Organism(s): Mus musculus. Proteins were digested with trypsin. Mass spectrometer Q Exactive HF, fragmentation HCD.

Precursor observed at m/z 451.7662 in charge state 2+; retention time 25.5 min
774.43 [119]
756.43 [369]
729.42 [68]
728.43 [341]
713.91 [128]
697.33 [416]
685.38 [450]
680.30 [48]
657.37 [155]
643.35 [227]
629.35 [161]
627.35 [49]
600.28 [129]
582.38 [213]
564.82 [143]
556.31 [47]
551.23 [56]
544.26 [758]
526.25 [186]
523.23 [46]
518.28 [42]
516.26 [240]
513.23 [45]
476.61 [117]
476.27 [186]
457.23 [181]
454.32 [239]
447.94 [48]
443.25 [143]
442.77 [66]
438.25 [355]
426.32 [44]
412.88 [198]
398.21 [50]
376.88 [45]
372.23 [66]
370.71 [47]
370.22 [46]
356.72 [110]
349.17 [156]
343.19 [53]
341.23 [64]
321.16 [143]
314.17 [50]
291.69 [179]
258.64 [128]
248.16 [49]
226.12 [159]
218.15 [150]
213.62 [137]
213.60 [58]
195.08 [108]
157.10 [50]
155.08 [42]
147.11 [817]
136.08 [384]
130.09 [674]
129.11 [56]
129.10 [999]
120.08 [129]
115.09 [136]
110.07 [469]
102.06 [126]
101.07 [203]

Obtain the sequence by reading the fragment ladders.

The precursor ion (m/z 451.7662, charge 2+) has a neutral mass of 901.518 Da.

y ladder (C-terminus first), start = water + proton (19.018):
y1 147.11: +128.09 = K
y2 218.15: +71.04 = A
y3 321.16: +103.01 = C
Gap from the last y ion to MH+: 581.37 = a gap (residues unknown)

b series, read from the N-terminus, beginning at a proton (1.007):
b(n) 341.23: +340.22 = a gap (residues unknown)
b(n) 454.32: +113.09 = L/I
b(n) 582.38: +128.06 = Q
b(n) 685.38: +103.00 = C
b(n) 756.43: +71.05 = A
Step from the last b ion to MH+ less water: 128.08 = K

These steps get as far as <gap 340.22>LQCAK, leaving the gaps open. Read L as L or I.

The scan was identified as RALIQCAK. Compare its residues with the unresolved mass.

340.22: RAL, 340.222 by calculation
The whole peptide comes to 901.517 Da, against 901.518 measured.

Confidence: 0.95
Marked peaks: {"101.07": "Imm-Q", "129.10": "y1-H2O", "129.11": "a1", "130.09": "y1-NH3", "147.11": "y1", "218.15": "y2", "291.69": "b5++", "321.16": "y3", "341.23": "b3", "343.19": "b6++", "442.77": "prec-H2O++", "443.25": "prec-NH3++", "454.32": "b4", "582.38": "b5", "685.38": "b6", "756.43": "b7"}
Likely interfering peptide: RWNSLPSDNHK, 3+, precursor 451.89. Ions: y3 398.21, b3 457.23, b4 544.26, y5 600.28, y6 697.33